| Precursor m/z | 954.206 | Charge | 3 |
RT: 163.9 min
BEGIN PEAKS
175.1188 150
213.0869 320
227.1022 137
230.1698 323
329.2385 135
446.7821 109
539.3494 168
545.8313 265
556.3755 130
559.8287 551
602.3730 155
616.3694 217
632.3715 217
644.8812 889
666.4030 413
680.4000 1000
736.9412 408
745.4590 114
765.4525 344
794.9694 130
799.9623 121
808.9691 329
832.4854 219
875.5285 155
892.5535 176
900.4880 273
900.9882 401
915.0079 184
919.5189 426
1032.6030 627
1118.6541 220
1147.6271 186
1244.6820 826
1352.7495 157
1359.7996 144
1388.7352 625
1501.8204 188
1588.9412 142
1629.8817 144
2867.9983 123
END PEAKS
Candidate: (+229.16)-VARPPAAPELGALGSPDLSSLSLAVSR (firm)
Formula: C123[13C]4H215N34[15N]O39 | Matched intensity: 83% | Bonds covered: 17 of 26 | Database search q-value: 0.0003 | Taxon: Homo sapiens | Residues whose order the peaks leave open: A2-R3, P4-A7, P8-E9, S22-S26
Assigned peaks: 680.40 is b12++, 644.88 is b11++, 1244.68 is y12+, 1032.60 is y10+, 1388.74 is y14+, 559.83 is b9++, 919.52 is y9+, 736.94 is b13++, 765.45 is b14++, 808.97 is b15++, 230.17 is tag ion, 213.09 is int. PD, 1118.65 is b9+, 832.49 is y8+, 632.37 is y6+, 616.37 is b10++, 1501.82 is y15+, 1147.63 is y11+, 915.01 is b17++, 892.55 is b7+, 539.35 is b3-NH3+, 875.53 is b7-NH3+, 175.12 is y1+, 1629.88 is y17+, 1359.80 is b12+, 227.10 is int. PE, 329.24 is b1+, 556.38 is b3+, 799.96 is b15-H2O++, 745.46 is y7+, 446.78 is b7++

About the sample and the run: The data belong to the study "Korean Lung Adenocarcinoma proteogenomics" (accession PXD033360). Sample organism: Homo sapiens. Conditions of this sample: material: lung tissue; clinical group: never-smoker lung adenocarcinoma without EGFR or ALK alteration; extract: tryptic peptides, high-pH reversed-phase fraction, global proteome; fraction: 8. The protein sample was treated with trypsin for digestion. Measured on Q Exactive (HCD).